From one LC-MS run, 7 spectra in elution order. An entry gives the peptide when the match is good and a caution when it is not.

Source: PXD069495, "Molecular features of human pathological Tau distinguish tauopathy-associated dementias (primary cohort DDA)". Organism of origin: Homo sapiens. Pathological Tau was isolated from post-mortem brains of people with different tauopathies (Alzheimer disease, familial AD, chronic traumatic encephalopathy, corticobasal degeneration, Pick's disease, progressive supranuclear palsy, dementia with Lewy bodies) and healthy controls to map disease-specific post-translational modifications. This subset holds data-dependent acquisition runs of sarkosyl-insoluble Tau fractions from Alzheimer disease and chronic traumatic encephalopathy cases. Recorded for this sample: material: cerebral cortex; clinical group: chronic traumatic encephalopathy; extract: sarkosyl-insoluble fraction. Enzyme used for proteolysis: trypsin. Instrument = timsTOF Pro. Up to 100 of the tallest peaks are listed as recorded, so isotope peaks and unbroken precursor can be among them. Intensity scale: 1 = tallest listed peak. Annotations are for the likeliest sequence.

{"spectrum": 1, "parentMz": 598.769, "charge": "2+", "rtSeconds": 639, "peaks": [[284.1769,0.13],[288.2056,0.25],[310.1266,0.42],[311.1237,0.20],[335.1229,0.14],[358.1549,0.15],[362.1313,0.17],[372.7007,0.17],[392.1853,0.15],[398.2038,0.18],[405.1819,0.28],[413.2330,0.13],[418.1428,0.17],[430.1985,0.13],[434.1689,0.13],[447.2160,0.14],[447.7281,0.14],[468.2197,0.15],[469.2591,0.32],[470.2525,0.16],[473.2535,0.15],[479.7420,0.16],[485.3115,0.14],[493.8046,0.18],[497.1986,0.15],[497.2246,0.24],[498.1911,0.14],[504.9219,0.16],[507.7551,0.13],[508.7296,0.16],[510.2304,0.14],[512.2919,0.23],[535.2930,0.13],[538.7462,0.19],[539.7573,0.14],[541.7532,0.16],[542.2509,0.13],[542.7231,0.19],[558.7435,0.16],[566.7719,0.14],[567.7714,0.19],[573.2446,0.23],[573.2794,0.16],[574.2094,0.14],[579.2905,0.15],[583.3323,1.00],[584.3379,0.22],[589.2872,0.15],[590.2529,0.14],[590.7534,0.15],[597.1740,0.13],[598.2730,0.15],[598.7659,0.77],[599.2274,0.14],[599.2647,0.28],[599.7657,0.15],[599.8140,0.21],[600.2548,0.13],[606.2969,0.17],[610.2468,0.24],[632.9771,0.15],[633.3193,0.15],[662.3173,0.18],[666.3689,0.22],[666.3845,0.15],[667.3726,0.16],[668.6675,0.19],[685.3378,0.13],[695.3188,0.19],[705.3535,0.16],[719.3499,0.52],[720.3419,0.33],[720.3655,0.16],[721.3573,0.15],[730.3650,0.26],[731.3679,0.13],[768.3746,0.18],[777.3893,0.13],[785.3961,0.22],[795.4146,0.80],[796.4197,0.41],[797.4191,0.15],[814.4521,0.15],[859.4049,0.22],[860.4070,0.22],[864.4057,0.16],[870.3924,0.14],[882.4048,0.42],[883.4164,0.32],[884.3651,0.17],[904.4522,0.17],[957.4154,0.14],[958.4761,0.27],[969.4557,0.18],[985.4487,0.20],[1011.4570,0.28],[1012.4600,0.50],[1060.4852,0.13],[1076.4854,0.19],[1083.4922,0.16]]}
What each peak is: y(2) at 288.2056 | y(4) at 512.2919 | y(5) at 583.3323 | y(6) at 730.3650 | y(7) at 859.4049 | y(6)-CH4SO at 666.3689 | y(7)-CH4SO at 795.4146 | y(8)-CH4SO at 958.4761 | a(2) at 310.1266 | parent-NH3++ at 590.2529 | parent++ at 598.7659 | y(5) 13C at 584.3379 | parent-NH3++ 13C at 590.7534 | parent++ 13C at 599.2647 | parent++ 13C2 at 599.7657 | y(6)-CH4SO 13C at 667.3726 | y(6) 13C at 731.3679 | y(7)-CH4SO 13C at 796.4197 | y(7)-CH4SO 13C2 at 797.4191 | y(7) 13C at 860.4070
ID: C(+71.04)YEM(+15.99)ASHLR
Match confidence: highly likely
Close rivals: none found
Theoretical neutral mass: 1195.5114 Da

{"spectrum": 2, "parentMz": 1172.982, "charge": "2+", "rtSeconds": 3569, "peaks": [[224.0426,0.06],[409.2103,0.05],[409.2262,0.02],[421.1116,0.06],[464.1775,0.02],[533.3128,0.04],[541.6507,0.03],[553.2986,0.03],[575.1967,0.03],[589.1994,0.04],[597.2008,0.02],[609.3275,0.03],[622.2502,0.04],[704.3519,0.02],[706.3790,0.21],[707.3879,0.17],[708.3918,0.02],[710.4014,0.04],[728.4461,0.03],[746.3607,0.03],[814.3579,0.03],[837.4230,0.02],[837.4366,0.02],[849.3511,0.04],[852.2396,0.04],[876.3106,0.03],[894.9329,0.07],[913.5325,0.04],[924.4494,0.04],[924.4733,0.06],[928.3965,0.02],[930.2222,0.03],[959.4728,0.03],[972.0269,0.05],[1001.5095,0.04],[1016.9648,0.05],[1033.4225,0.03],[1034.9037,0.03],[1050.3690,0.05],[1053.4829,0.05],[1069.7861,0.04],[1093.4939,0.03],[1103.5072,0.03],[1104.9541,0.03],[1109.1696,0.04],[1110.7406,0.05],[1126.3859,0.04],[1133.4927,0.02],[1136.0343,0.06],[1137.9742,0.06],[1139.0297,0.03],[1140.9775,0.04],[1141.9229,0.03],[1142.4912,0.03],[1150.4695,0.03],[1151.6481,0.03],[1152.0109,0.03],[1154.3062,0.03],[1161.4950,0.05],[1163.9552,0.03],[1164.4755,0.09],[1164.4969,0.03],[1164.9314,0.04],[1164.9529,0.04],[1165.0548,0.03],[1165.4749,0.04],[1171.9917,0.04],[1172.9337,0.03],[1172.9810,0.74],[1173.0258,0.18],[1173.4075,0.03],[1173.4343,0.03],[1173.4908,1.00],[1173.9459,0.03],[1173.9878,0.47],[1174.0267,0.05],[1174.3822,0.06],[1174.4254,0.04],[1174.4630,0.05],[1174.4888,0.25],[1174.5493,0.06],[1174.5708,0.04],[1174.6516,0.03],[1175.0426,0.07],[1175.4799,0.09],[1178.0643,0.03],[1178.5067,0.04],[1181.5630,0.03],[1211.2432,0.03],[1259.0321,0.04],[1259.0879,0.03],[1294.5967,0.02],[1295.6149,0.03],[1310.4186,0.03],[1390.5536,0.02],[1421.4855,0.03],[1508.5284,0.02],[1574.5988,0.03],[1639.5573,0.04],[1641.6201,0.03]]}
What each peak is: y(3) at 409.2262 | y(5) at 609.3275 | y(6) at 706.3790 | y(7) at 837.4230 | y(8) at 924.4494 | y(9) at 1053.4829 | y(10) at 1181.5630 | y(11) at 1295.6149 | b(9) at 1050.3690 | b(12) at 1421.4855 | b(13) at 1508.5284 | b(14) at 1639.5573 | parent-CH4SO++ at 1140.9775 | parent-H2O++ at 1163.9552 | parent-NH3++ at 1164.4755 | parent++ at 1172.9810 | y(6) 13C at 707.3879 | y(6) 13C2 at 708.3918
ID: LM(+15.99)DDNDSENNQESMPSLSFR
Match confidence: highly likely
Close rivals: none found
Theoretical neutral mass: 2343.9584 Da

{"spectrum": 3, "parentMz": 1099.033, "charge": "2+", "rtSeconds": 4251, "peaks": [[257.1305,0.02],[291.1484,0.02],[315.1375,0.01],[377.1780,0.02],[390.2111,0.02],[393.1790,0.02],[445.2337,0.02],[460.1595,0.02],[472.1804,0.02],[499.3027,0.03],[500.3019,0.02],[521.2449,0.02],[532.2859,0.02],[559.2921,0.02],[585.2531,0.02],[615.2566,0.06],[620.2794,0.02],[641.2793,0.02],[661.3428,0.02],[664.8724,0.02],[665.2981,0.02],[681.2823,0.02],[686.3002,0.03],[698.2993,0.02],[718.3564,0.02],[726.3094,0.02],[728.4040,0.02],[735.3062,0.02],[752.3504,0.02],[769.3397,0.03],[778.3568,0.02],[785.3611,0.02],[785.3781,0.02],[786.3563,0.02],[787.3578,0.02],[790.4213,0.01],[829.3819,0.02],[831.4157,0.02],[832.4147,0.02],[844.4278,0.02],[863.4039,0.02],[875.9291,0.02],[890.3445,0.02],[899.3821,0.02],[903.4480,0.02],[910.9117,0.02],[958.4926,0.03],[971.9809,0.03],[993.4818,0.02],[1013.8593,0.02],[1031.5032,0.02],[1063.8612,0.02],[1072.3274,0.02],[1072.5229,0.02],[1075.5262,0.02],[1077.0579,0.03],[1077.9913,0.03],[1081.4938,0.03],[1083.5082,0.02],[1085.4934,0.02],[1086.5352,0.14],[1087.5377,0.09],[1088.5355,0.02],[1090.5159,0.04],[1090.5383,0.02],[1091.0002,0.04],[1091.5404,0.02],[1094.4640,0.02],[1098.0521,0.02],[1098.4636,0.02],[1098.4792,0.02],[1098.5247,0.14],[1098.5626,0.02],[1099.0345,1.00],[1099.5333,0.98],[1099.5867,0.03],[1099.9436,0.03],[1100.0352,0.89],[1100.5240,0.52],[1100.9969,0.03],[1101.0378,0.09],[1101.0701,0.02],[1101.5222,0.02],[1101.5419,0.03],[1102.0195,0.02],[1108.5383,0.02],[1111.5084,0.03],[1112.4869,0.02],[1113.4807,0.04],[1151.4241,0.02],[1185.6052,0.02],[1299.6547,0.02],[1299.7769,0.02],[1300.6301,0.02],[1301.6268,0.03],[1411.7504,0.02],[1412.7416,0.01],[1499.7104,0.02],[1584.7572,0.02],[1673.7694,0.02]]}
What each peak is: y(6) at 831.4157 | y(9) at 1086.5352 | y(10) at 1185.6052 | y(11) at 1300.6301 | y(13) at 1499.7104 | y(14) at 1673.7694 | y(15)++ at 910.9117 | b(3) at 377.1780 | b(5) at 698.2993 | b(6) at 769.3397 | b(9) at 1111.5084 | b(5)-NH3 at 681.2823 | b(9)-NH3 at 1094.4640 | parent-NH3++ at 1090.5159 | y(9) 13C at 1087.5377 | y(9) 13C2 at 1088.5355 | y(11) 13C at 1301.6268
ID: VYNFC(+71.04)AQDVPSAQQWVDR
Match confidence: highly likely
Close rivals: none found
Theoretical neutral mass: 2196.0058 Da

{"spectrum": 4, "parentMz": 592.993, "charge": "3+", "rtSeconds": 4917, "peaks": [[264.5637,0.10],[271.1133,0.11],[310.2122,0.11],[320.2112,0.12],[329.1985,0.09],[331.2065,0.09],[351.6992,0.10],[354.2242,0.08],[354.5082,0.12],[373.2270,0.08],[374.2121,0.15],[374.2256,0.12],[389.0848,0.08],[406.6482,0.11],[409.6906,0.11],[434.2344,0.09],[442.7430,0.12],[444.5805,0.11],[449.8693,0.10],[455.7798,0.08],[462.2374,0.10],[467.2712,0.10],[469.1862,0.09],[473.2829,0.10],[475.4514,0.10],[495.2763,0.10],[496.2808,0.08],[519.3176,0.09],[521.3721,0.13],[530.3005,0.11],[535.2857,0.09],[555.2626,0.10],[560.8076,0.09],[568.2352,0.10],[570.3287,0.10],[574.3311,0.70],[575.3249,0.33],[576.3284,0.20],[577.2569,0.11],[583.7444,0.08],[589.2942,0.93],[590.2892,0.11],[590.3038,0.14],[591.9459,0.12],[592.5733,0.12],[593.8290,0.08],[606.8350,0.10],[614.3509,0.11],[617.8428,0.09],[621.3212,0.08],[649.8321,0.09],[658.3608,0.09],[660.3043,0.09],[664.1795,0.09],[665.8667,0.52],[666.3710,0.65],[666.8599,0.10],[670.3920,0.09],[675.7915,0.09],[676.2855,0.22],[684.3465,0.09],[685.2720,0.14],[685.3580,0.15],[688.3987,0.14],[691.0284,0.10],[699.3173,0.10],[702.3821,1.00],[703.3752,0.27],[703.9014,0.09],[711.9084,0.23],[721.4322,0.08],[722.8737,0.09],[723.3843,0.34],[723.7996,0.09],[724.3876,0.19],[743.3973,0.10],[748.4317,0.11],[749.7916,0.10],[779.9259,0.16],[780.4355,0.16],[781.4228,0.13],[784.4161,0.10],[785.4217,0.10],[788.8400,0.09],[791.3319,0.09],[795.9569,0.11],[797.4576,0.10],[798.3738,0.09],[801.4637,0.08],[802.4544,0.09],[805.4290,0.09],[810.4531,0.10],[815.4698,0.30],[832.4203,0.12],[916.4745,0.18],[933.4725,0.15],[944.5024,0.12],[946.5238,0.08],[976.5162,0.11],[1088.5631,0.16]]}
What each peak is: y(3) at 373.2270 | y(5) at 589.2942 | y(6) at 702.3821 | y(6)++ at 351.6992 | y(7) at 815.4698 | y(10)++ at 606.8350 | y(12)++ at 711.9084 | y(14)++ at 795.9569 | y(6)-NH3 at 685.3580 | y(7)-H2O at 797.4576 | y(8)-H2O++ at 455.7798 | b(7)-H2O at 684.3465 | b(9)-H2O at 944.5024 | int PLHF at 495.2763
ID: EGPAPLHFLLLTDTPR
Match confidence: highly likely
Close rivals: none found
Theoretical neutral mass: 1775.9570 Da

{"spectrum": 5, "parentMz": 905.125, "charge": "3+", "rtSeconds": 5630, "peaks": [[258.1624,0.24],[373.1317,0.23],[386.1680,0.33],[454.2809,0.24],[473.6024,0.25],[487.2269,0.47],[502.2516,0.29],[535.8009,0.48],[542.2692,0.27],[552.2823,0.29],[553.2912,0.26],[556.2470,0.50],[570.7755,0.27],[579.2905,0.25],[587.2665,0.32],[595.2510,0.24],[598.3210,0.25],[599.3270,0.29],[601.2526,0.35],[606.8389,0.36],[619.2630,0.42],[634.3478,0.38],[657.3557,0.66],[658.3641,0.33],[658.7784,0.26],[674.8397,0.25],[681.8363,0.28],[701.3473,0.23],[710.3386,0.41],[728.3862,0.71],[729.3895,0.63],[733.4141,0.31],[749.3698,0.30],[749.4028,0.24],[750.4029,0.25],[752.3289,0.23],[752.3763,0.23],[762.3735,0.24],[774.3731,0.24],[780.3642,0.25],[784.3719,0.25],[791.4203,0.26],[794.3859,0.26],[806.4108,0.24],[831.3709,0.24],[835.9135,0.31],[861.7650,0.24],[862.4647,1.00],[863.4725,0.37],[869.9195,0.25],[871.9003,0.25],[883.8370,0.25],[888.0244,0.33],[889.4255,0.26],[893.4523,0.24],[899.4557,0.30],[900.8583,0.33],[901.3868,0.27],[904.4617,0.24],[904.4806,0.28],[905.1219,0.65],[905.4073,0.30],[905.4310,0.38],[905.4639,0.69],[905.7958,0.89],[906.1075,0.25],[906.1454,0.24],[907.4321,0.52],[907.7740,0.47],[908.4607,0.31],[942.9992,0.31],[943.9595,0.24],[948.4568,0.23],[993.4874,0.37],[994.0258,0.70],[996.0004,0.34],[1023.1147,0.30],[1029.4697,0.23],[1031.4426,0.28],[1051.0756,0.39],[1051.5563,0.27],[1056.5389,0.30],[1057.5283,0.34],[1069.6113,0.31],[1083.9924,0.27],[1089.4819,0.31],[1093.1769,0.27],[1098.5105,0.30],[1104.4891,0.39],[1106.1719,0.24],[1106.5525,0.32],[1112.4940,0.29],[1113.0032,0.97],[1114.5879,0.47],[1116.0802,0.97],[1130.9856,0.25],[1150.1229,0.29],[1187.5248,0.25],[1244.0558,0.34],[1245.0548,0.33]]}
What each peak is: y(6) at 791.4203 | y(10)++ at 606.8389 | y(16)++ at 942.9992 | y(19)++ at 1114.5879 | b(4) at 373.1317 | y(10)-NH3++ at 598.3210 | b(7)-H2O at 710.3386 | parent-NH3+++ at 899.4557
ID: EGDALELTC(+71.04)EAIGKPQPVMVTWVR
Match confidence: about even
Close rivals: none found

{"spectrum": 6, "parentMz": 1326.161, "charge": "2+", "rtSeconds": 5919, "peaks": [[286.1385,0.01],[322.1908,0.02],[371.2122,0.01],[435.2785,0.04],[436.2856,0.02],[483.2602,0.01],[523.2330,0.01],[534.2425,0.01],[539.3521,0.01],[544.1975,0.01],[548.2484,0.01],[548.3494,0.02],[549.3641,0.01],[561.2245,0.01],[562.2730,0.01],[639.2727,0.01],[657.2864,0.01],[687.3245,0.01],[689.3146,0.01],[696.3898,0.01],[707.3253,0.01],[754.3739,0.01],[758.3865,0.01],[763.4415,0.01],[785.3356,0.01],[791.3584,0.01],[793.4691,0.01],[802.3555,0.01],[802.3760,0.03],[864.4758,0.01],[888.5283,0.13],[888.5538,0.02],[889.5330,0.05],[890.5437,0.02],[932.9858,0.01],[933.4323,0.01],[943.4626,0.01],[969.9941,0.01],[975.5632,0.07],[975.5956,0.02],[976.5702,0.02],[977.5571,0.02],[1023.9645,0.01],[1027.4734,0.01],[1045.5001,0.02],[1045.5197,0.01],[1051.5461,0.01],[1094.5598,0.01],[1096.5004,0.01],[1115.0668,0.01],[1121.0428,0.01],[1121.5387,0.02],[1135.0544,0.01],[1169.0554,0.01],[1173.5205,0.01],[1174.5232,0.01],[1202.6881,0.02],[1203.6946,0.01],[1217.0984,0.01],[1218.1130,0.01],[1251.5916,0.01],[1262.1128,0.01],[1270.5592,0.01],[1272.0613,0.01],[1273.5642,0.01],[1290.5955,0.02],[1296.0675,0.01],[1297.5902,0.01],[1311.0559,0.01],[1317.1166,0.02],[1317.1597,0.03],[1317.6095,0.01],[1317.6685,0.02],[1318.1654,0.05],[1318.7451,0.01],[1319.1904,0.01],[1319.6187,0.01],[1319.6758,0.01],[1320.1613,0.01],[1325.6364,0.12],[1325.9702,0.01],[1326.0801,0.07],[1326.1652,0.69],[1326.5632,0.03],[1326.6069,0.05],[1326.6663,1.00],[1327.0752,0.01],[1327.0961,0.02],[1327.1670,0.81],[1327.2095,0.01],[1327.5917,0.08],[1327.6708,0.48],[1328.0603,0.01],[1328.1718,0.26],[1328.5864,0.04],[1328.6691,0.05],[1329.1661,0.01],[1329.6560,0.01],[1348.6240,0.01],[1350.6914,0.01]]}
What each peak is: y(2) at 322.1908 | y(3) at 435.2785 | y(4) at 548.3494 | y(8) at 888.5283 | y(9) at 975.5632 | y(11) at 1202.6881 | b(5) at 561.2245 | b(7) at 802.3760 | b(10) at 1173.5205 | b(5)-NH3 at 544.1975 | b(6)-NH3 at 657.2864 | b(7)-NH3 at 785.3356 | b(9)-NH3 at 1027.4734 | parent-H2O++ at 1317.1597 | parent++ at 1326.1652 | y(3) 13C at 436.2856 | y(8) 13C at 889.5330 | y(8) 13C2 at 890.5437 | y(9) 13C at 976.5702 | b(10) 13C at 1174.5232 | y(11) 13C at 1203.6946 | parent-H2O++ 13C at 1317.6685 | parent-H2O++ 13C2 at 1318.1654 | parent++ 13C at 1326.6663 | parent++ 13C2 at 1327.1670 | parent++ 13C3 at 1327.6708
ID: GPNEYIQEIEFENLSPGSVIIFR
Match confidence: highly likely
Close rivals: none found
Theoretical neutral mass: 2650.3279 Da

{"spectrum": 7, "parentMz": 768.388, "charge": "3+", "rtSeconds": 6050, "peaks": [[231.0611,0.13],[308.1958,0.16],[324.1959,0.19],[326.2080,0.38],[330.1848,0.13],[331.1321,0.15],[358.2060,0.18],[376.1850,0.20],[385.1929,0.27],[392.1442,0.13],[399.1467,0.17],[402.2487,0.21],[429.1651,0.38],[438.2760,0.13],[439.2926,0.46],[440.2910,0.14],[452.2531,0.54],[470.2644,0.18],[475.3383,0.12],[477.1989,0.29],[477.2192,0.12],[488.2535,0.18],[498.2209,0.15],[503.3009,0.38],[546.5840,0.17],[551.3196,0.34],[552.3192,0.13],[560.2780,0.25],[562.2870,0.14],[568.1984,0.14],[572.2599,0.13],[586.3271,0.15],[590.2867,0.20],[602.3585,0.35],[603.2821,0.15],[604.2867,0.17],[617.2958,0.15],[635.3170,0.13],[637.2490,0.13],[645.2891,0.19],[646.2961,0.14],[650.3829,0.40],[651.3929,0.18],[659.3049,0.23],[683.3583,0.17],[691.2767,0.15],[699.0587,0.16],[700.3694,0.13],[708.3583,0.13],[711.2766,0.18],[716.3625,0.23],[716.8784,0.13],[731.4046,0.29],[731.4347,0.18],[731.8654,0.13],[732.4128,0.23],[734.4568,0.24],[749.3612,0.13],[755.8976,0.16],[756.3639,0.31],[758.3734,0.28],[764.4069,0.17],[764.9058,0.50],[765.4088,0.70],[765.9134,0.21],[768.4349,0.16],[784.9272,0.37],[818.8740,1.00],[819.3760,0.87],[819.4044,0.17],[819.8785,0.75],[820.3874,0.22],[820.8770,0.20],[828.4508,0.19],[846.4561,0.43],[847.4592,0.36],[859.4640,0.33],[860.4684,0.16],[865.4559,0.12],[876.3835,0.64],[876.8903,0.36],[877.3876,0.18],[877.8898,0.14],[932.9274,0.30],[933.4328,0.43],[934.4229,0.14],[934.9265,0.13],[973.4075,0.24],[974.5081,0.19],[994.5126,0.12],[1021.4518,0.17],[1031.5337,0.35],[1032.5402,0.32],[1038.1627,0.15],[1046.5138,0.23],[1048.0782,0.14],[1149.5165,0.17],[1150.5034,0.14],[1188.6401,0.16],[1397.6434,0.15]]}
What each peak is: y(3) at 402.2487 | y(4) at 503.3009 | y(5) at 602.3585 | y(6) at 731.4046 | y(7) at 859.4640 | b(3) at 324.1959 | b(4) at 452.2531 | b(5) at 551.3196 | b(6) at 650.3829 | y(14)-NH3++ at 818.8740 | b(5) 13C at 552.3192 | y(6) 13C at 732.4128 | y(14)-NH3++ 13C at 819.3760 | y(14)-NH3++ 13C2 at 819.8785 | y(14)-NH3++ 13C3 at 820.3874 | y(7) 13C at 860.4684
ID: (-17.03)-QVIQVVLNGMESYQEVTVQR
Match confidence: highly likely
Close rivals: none found
Theoretical neutral mass: 2302.1627 Da